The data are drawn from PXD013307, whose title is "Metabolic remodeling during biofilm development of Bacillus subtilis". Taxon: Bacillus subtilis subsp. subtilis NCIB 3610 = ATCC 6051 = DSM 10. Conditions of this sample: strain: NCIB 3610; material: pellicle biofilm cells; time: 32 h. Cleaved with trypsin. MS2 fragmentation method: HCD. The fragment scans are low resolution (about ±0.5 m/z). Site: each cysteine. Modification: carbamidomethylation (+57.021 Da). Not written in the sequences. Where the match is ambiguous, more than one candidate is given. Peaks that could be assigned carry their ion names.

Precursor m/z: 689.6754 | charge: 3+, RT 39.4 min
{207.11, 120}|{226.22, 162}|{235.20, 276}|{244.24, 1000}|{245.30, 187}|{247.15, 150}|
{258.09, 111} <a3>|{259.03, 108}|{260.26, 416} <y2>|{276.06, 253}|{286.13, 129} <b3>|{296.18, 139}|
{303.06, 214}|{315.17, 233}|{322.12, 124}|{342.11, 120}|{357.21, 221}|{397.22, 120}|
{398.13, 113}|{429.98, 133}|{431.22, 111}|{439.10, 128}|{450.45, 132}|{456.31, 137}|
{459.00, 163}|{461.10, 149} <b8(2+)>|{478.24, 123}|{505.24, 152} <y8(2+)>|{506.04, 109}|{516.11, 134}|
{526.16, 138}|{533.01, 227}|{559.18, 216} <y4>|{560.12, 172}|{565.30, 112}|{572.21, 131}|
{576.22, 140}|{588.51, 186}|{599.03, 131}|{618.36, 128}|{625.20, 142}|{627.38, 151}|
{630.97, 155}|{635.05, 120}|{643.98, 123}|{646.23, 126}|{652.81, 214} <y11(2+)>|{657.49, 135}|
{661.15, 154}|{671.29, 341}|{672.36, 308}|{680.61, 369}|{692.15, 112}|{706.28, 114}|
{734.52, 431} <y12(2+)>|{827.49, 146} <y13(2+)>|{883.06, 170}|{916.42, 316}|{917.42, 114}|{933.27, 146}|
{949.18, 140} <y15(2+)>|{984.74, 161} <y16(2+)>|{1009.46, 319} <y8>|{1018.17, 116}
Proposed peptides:
  VADQWYGTHPHTDWIIK | confident
Theoretical neutral mass: 2066.0010 Da
Precursor error: +1.6 ppm
Intensity explained: 22%
Bond coverage: 10 of 16
Protein match: Uncharacterized protein YhaZ (yhaZ, O07541)
Taxon: Bacillus subtilis
Measured neutral mass: 2066.004 Da
Stretches of unproven order: G7-T8, P10-D13, W14-I15, I16-K17